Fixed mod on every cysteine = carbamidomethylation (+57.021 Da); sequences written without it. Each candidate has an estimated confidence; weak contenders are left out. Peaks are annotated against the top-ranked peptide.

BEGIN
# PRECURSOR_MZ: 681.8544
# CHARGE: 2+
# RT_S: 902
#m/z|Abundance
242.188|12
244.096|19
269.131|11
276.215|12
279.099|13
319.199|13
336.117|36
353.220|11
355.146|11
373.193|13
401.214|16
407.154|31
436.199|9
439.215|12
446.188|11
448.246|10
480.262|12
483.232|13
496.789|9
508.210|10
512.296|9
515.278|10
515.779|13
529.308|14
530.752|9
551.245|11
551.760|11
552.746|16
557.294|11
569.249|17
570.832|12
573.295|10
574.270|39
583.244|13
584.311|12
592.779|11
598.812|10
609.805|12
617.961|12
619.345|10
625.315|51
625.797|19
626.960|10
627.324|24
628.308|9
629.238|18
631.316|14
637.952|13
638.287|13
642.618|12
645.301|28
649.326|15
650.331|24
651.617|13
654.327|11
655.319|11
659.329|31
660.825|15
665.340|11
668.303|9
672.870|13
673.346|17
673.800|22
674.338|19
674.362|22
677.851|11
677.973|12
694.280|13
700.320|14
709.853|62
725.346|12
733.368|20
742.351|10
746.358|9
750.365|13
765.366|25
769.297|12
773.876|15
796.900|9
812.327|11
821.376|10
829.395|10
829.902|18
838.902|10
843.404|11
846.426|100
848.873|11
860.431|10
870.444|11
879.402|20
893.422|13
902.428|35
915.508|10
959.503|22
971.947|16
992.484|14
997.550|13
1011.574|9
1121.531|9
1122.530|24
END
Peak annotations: 625.315 (y11^2) | 879.402 (y8) | 673.346 (p-NH3^2) | 552.746 (y10-NH3^2) | 992.484 (y9) | 750.365 (y7) | 242.188 (b2) | 353.220 (b3-H2O) | 1121.531 (y10) | 436.199 (y4)
Possible sequences:
  IKEIESNLSDSK (confidence 0.90)
Chemical formula: C57H99N15O23
Precursor mass error: -7.0 ppm
Bonds covered: 6 of 11
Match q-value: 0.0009
Observed mass: 1361.694 Da
Order taken from the database: S6-L8, S9-K12

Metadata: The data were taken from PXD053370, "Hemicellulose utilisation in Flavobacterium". In terms of species, the sample is from Flavobacterium sp. F52. Sample conditions: strain: DSM2064 (UW101); material: whole cells; medium: minimal A medium with xyloglucan. enzyme=trypsin. Mass spectrometer used: Orbitrap Fusion.